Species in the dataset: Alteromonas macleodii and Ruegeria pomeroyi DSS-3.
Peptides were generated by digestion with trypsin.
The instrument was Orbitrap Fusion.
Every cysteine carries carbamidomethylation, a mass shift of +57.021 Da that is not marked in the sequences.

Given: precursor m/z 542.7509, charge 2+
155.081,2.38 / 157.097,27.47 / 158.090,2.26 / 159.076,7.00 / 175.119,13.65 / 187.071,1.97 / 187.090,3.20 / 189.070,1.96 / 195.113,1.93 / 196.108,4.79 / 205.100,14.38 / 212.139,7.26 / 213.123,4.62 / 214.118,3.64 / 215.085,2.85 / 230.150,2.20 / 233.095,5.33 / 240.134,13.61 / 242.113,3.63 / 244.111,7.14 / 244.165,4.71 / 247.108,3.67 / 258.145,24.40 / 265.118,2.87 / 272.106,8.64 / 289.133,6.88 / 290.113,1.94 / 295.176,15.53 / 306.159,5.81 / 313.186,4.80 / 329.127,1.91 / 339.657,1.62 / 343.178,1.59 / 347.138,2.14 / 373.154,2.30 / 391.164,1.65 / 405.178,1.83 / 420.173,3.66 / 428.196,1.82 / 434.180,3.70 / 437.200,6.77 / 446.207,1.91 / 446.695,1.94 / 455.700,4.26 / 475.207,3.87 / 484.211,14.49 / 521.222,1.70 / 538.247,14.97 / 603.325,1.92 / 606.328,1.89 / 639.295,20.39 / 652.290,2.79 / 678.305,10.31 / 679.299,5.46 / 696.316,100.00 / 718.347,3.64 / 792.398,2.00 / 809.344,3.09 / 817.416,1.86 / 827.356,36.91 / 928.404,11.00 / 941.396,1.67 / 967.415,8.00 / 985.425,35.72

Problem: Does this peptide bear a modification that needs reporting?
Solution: No modifications to list.

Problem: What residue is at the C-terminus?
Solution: R (arginine).

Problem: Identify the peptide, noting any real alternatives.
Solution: VGTMGTTMMR
Confidence: secure

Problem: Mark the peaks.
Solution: b2 at 157.097, y1-NH3 at 158.090, GT internal at 159.076, y1 at 175.119, MG internal at 189.070, TM-CO internal at 205.100, TM-H2O internal at 215.085, a3 at 230.150, TM internal at 233.095, b3-H2O at 240.134, b3 at 258.145, y2-NH3 at 289.133, y2 at 306.159, y6-H2O(2+) at 339.657, GTMG internal at 347.138, TMGT internal at 391.164, y7-H2O(2+) at 405.178, y3-NH3 at 420.173, b5-H2O at 428.196, y3 at 437.200, b5 at 446.207, y8-H2O(2+) at 455.700, y9-H2O(2+) at 484.211, y4-NH3 at 521.222, y4 at 538.247, y5 at 639.295, y6-H2O at 678.305, y6 at 696.316, y7-H2O at 809.344, y7 at 827.356, y8 at 928.404, y9-H2O at 967.415, y9 at 985.425

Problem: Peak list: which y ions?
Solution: y1, y2, y3, y4, y5, y6, y7, y8 and y9.

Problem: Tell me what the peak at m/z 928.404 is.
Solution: The signal at m/z 928.404 corresponds to y8, namely the last 8 residues (TMGTTMMR), charge 1+.

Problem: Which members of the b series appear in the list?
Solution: b2, b3 and b5.